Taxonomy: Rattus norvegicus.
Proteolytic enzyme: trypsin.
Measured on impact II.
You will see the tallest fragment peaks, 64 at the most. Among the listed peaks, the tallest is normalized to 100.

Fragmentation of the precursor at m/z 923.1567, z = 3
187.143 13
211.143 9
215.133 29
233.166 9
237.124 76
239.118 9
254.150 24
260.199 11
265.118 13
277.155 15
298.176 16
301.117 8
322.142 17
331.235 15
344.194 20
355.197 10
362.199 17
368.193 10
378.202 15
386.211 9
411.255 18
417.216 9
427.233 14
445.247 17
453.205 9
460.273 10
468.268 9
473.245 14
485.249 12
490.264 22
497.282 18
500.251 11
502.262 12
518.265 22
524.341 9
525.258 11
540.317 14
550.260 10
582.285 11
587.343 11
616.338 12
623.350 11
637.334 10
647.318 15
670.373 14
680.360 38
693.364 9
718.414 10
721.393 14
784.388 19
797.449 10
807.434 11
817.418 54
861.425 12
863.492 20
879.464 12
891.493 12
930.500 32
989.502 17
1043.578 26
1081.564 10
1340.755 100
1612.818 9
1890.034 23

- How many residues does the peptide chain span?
  The peptide is 25 residues long.

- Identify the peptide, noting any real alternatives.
  TYGPVFTLYLGSQPTVILHGYEAIK (confidence 0.99)

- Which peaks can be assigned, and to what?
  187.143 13 unassigned
211.143 9 unassigned
215.133 29 unassigned
233.166 9 unassigned
237.124 76 a2
239.118 9 unassigned
254.150 24 int. GPV
260.199 11 y2
265.118 13 b2
277.155 15 int. LY
298.176 16 int. PTV
301.117 8 unassigned
322.142 17 b3
331.235 15 y3
344.194 20 int. PVF
355.197 10 unassigned
362.199 17 unassigned
368.193 10 unassigned
378.202 15 int. TLY
386.211 9 unassigned
411.255 18 unassigned
417.216 9 int. YGPV
427.233 14 unassigned
445.247 17 int. PVFT
453.205 9 unassigned
460.273 10 y4
468.268 9 unassigned
473.245 14 unassigned
485.249 12 unassigned
490.264 22 a5
497.282 18 unassigned
500.251 11 b5-H2O
502.262 12 unassigned
518.265 22 b5
524.341 9 int. PTVIL
525.258 11 unassigned
540.317 14 unassigned
550.260 10 unassigned
582.285 11 unassigned
587.343 11 unassigned
616.338 12 unassigned
623.350 11 y5
637.334 10 unassigned
647.318 15 b6-H2O
670.373 14 unassigned
680.360 38 y6
693.364 9 unassigned
718.414 10 unassigned
721.393 14 int. PVFTLY
784.388 19 unassigned
797.449 10 unassigned
807.434 11 unassigned
817.418 54 y7
861.425 12 unassigned
863.492 20 y16(2+)
879.464 12 b8
891.493 12 unassigned
930.500 32 y8
989.502 17 unassigned
1043.578 26 y9
1081.564 10 unassigned
1340.755 100 y12
1612.818 9 unassigned
1890.034 23 unassigned

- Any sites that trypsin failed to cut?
  The peptide contains none.

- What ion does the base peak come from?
  m/z 1340.755 is assigned as y12, that is, the last 12 residues (PTVILHGYEAIK), charge 1+.